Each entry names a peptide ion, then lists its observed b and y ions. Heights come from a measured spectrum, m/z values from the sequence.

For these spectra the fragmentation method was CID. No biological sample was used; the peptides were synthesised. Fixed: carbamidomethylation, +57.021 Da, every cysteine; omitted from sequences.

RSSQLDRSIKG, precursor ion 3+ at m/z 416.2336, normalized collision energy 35
204.134	3	y2
280.679	8	y5(2+)
331.172	2	b3
394.735	7	y7(2+)
404.250	5	y4
422.225	2	b7(2+)
459.231	11	b4
465.741	23	b8(2+)
522.283	100	b9(2+)
545.796	1	y10(2+)
560.352	3	y5
572.315	1	b5
586.331	15	b10(2+)
675.378	2	y6
687.342	5	b6
788.462	1	y7

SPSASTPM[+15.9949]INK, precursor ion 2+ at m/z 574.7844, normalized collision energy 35
185.092	9	b2
261.156	9	y2
272.124	6	b3
309.668	2	y5(2+)
343.161	16	b4
374.240	6	y3
403.707	2	y7(2+)
430.193	10	b5
482.742	11	y9(2+)
521.275	2	y4
531.241	45	b6
618.328	81	y5
719.376	46	y6
775.329	5	b8
806.408	100	y7
877.445	28	y8
888.413	9	b9
964.477	41	y9
1002.456	5	b10

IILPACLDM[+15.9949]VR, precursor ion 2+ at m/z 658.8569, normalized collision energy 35
227.175	15	b2
340.259	14	b3
421.223	2	y3
489.231	100	y8(2+)
508.349	1	b5
536.250	4	y4
545.773	76	y9(2+)
649.334	4	y5
781.464	2	b7
809.364	4	y6
880.402	2	y7
896.491	1	b8
977.454	94	y8
1090.538	17	y9
1142.595	2	b10

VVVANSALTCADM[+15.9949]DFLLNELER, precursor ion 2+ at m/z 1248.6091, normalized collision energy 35
369.250	1	b4
417.246	14	y3
483.293	3	b5
546.288	24	y4
570.325	5	b6
641.362	7	b7
660.331	91	y5
705.832	2	y11(2+)
741.351	2	y12(2+)
754.446	12	b8
773.415	100	y6
821.366	3	y13(2+)
855.493	10	b9
886.499	75	y7
928.432	4	y15(2+)
963.950	3	y16(2+)
1007.466	4	y17(2+)
1015.524	9	b10
1033.568	40	y8
1064.488	16	y18(2+)
1086.561	12	b11
1100.006	14	y19(2+)
1148.595	37	y9
1149.541	38	y20(2+)
1199.075	7	y21(2+)
1201.588	19	b12
1295.630	30	y10
1348.624	10	b13
1410.657	63	y11
1463.651	13	b14
1481.694	54	y12
1610.719	21	b15
1641.725	82	y13
1723.803	20	b16
1742.772	87	y14
1836.887	20	b17
1855.856	27	y15
1926.894	9	y16
1950.930	11	b18

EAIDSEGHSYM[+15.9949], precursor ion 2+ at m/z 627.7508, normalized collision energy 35
201.087	10	b2
305.618	2	y5(2+)
314.171	9	b3
329.117	11	y2
413.655	3	y7(2+)
416.149	8	y3
420.180	6	b8(2+)
429.198	9	b4
463.696	2	b9(2+)
471.169	20	y8(2+)
516.230	4	b5
527.711	41	y9(2+)
545.228	5	b10(2+)
553.208	20	y4
563.229	11	y10(2+)
610.229	100	y5
645.273	3	b6
702.294	1	b7
739.272	32	y6
826.304	56	y7
839.353	7	b8
926.385	6	b9
941.331	83	y8
1054.415	23	y9
1089.448	32	b10

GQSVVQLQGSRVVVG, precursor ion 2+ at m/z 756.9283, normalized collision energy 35
274.176	1	y3
373.245	2	y4
471.256	2	b5
529.346	4	y5
570.810	10	b11(2+)
599.315	2	b6
616.378	2	y6
620.872	35	y12(2+)
664.388	4	y13(2+)
669.878	100	b13(2+)
673.399	7	y7
712.399	5	b7
719.412	92	b14(2+)
728.418	5	y14(2+)
801.458	4	y8
840.457	4	b8
897.479	2	b9
914.542	3	y9
984.511	2	b10
1042.600	4	y10
1140.612	8	b11
1141.669	6	y11
1239.680	8	b12
1240.737	4	y12
1338.749	2	b13

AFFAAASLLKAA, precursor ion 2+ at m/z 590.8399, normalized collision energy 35
219.113	2	b2
289.187	8	y3
366.181	2	b3
402.271	4	y4
437.218	4	b4
481.787	3	y10(2+)
508.255	7	b5
510.797	65	b10(2+)
515.355	3	y5
546.316	100	b11(2+)
555.321	11	y11(2+)
579.293	19	b6
602.387	5	y6
666.325	3	b7
673.424	4	y7
744.461	3	y8
779.409	6	b8
815.499	2	y9
892.493	31	b9
962.567	2	y10
1020.588	35	b10
1091.625	6	b11